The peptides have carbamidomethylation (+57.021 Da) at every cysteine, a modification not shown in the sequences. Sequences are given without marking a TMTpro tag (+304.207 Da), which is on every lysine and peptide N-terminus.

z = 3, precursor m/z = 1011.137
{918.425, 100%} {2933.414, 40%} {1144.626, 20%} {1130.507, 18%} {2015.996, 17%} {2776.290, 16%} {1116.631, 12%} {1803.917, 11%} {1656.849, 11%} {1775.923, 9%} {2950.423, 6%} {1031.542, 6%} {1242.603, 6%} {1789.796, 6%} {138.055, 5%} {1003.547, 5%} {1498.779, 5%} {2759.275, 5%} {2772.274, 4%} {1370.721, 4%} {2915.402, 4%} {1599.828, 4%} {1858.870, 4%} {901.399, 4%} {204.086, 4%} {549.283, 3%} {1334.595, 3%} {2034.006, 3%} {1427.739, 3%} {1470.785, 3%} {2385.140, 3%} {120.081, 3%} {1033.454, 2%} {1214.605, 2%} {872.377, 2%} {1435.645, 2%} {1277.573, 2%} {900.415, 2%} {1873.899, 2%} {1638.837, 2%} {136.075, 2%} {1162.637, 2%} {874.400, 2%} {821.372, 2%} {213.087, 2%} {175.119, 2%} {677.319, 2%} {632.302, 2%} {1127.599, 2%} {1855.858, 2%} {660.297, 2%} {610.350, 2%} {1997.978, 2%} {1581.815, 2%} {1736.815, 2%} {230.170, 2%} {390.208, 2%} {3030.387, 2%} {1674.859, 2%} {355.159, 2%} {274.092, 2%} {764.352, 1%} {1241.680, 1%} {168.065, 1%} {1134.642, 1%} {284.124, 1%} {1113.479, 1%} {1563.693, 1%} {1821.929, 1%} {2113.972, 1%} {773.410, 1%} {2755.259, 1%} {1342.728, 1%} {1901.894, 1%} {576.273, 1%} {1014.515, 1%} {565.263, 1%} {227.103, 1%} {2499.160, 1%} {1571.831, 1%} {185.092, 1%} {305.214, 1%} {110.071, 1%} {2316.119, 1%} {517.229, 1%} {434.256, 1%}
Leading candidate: EDS(+79.97)RGSLIPEGATGFPDPGSTGENTR (moderate, 70%); else EDSRGS(+79.97)LIPEGATGFPDPGSTGENTR (very weak, 30%)
Localization is not certain.
Protein match: Dedicator of cytokinesis 11 (Dock11, A0A0G2JV16)
Residues: 1248-1273
Species: Rattus norvegicus
Neutral mass: 3030.389 Da
Peak identities under the best match:
120.081	imm F
175.119	y1
185.092	int PD-CO
213.087	int PD
227.103	int PE
284.124	int PEG
305.214	cleaved tag
355.159	int PEGA
390.208	y3
434.256	b1
517.229	y10++
549.283	b2
565.263	b7++
576.273	y5
660.297	y6-NH3
677.319	y6
764.352	y7
821.372	y8
872.377	b4
900.415	y9-H2O
901.399	y9-NH3
918.425	y9
1031.542	b7-H3PO4
1033.454	y10
1113.479	y11-NH3
1130.507	y11
1144.626	b8-H3PO4
1214.605	a8
1241.680	b9-H3PO4
1242.603	b8
1277.573	y12
1334.595	y13
1370.721	b10-H3PO4
1427.739	b11-H3PO4
1435.645	y14
1498.779	b12-H3PO4
1563.693	y16
1599.828	b13-H3PO4
1656.849	b14-H3PO4
1736.815	b14-H2O
1789.796	y18
1803.917	b15-H3PO4
1873.899	a15
1901.894	b15
2113.972	b17
2316.119	y23
2385.140	y24-H3PO4

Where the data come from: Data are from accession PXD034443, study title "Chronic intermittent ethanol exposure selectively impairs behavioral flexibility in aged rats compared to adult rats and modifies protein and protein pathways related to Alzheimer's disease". Sample: Rattus norvegicus. The sample: material: hippocampus; time: aged (70 weeks old at start); extract: phosphopeptide enrichment; tmt mix: ethanol gavage and water gavage rats; fraction: 4. The digest was prepared with trypsin. Mass spectrometer: Q Exactive HF.